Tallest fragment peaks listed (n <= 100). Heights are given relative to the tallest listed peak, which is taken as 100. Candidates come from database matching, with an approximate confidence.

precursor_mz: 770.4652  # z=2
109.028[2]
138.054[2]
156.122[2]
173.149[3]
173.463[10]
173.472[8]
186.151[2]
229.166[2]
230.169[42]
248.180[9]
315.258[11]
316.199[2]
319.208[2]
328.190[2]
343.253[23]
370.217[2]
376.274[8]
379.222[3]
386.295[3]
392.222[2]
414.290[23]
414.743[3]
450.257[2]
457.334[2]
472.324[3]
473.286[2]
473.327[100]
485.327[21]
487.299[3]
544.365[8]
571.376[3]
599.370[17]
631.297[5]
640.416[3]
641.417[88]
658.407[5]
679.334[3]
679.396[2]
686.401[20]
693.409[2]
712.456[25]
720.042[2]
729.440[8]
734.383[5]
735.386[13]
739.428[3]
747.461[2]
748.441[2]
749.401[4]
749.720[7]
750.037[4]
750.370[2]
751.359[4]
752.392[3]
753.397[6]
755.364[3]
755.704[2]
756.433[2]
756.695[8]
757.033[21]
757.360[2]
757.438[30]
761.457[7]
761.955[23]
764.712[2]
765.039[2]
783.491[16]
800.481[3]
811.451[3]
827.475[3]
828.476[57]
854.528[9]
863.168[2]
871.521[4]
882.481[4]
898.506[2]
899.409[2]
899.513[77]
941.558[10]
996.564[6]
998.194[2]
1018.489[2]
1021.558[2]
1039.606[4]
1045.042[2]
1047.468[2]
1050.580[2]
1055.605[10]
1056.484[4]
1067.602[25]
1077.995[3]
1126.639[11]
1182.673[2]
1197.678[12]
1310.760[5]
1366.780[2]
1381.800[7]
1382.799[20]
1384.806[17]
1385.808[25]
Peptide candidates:
1. (+229.16)-LAANSAAAPAPK(+229.16) (confidence 99%)
Modified residues: a TMT 6/10/11-plex tag on the N-terminus and a TMT 6/10/11-plex tag on K12
Mass error: -1.8 ppm
Bonds covered: 11 of 11
Source protein: Uncharacterized protein (CTHT_0060120, G0SEY3)
Neutral mass: 1538.916 Da
Explained peaks: 230.169 -> tag ion | 315.258 -> a1 | 343.253 -> b1 | 376.274 -> y1 | 386.295 -> a2 | 414.290 -> b2 | 457.334 -> a3 | 473.327 -> y2 | 485.327 -> b3 | 544.365 -> y3 | 571.376 -> a4 | 599.370 -> b4 | 641.417 -> y4 | 658.407 -> a5 | 686.401 -> b5 | 712.456 -> y5 | 729.440 -> a6 | 739.428 -> b6-H2O | 757.438 -> b6 | 761.457 -> p-H2O^2+ | 761.955 -> p-NH3^2+ | 783.491 -> y6 | 800.481 -> a7 | 811.451 -> b7-NH3 | 828.476 -> b7 | 854.528 -> y7 | 871.521 -> a8 | 882.481 -> b8-NH3 | 899.513 -> b8 | 941.558 -> y8 | 996.564 -> b9 | 1039.606 -> a10 | 1050.580 -> b10-NH3 | 1055.605 -> y9 | 1067.602 -> b10 | 1126.639 -> y10 | 1197.678 -> y11

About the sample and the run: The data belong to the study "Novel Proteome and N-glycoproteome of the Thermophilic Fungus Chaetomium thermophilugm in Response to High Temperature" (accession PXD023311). The sample originates from Thermochaetoides thermophila. Recorded for this sample: strain: CGMCC 3.17990; material: mycelium; medium: CCM medium; time: 3 days growth; temperature: 30, 50 and 55 °C mixed in one TMT set; fraction: 16. enzyme=trypsin. Spectra were recorded on Q Exactive Plus using HCD fragmentation.